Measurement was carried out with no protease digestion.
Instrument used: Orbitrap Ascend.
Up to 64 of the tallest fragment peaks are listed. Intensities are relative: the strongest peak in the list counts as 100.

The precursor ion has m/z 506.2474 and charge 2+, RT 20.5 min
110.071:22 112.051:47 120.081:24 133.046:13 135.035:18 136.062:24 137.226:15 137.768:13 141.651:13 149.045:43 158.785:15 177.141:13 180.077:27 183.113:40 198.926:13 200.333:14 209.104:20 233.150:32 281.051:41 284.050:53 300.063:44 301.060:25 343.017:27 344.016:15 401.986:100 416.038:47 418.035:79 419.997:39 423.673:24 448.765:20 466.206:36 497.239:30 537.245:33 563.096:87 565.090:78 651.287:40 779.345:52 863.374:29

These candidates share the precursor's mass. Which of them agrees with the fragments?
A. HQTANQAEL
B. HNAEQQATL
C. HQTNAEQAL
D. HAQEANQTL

D (HAQEANQTL). Matched b and y ion counts: 0 for A, 2 for B, 0 for C and 6 for D.

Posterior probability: 0.99
Fragment matches: {"immonium H": 110.071, "b2": 209.104, "y2": 233.150, "b4": 466.206, "precursor-H2O(2+)": 497.239, "b5": 537.245, "b6": 651.287, "b7": 779.345, "b8-NH3": 863.374}